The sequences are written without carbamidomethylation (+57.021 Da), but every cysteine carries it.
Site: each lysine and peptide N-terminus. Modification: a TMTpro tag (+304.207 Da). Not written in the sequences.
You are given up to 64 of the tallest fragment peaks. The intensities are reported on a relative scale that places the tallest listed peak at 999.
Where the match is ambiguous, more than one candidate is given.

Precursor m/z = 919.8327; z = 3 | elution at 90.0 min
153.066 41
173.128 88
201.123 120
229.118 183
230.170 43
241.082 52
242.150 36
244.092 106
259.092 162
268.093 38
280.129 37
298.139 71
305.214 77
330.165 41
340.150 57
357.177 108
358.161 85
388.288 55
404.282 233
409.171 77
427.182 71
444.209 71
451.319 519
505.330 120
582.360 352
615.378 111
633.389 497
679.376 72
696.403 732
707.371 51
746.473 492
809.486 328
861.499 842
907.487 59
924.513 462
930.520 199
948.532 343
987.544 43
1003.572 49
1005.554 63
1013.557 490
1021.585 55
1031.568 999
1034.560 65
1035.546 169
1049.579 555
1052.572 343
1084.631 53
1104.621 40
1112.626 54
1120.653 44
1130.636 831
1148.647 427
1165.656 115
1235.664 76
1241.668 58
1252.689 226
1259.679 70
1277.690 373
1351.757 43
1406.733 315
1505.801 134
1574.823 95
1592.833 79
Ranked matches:
- VTQLDSTVEEVSLQDINMK (99%)
Elemental formula: C106[13C]14H203N25[15N]4O41S
Calculated mass: 2756.4763 Da
Error: -0.0 ppm
Backbone bonds with an ion: 18 of 18
From protein: Wiskott-Aldrich syndrome protein family member (Wasf3, M0R7F3)
Protein positions: 80-98
Taxon: Rattus norvegicus
Neutral mass: 2756.476 Da
Stretches of unproven order: none
Marked peaks: 451.319 -> y1 | 582.360 -> y2 | 696.403 -> y3 | 809.486 -> y4 | 924.513 -> y5 | 1052.572 -> y6 | 1165.656 -> y7 | 1252.689 -> y8 | 1351.757 -> y9 | 404.282 -> b1 | 505.330 -> b2 | 633.389 -> b3 | 746.473 -> b4 | 861.499 -> b5 | 948.532 -> b6 | 1049.579 -> b7 | 1148.647 -> b8 | 1277.690 -> b9 | 1406.733 -> b10 | 1505.801 -> b11 | 1592.833 -> b12 | 679.376 -> y3-17 | 907.487 -> y5-17 | 1034.560 -> y6-18 | 1035.546 -> y6-17 | 1235.664 -> y8-17 | 615.378 -> b3-18 | 930.520 -> b6-18 | 1031.568 -> b7-18 | 1130.636 -> b8-18 | 1259.679 -> b9-18 | 1574.823 -> b12-18 | 1021.585 -> a7 | 1120.653 -> a8 | 173.128 -> int(TV-28) | 201.123 -> int(TV) | 229.118 -> int(LD) | 241.082 -> int(EE-18) | 242.150 -> int(QL) | 244.092 -> int(QD) | 259.092 -> int(EE) | 330.165 -> int(TVE) | 340.150 -> int(VEE-18) | 357.177 -> int(QLD) | 358.161 -> int(VEE) | 444.209 -> int(QLDS) | 305.214 -> intact tag

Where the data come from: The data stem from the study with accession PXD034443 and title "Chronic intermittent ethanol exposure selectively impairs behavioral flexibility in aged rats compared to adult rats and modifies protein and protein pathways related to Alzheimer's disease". Sample species: Rattus norvegicus. Experimental condition: material: hippocampus; time: aged (70 weeks old at start); tmt mix: ethanol gavage and water gavage rats; fraction: 20. Digested with trypsin. The spectra were recorded on Q Exactive HF.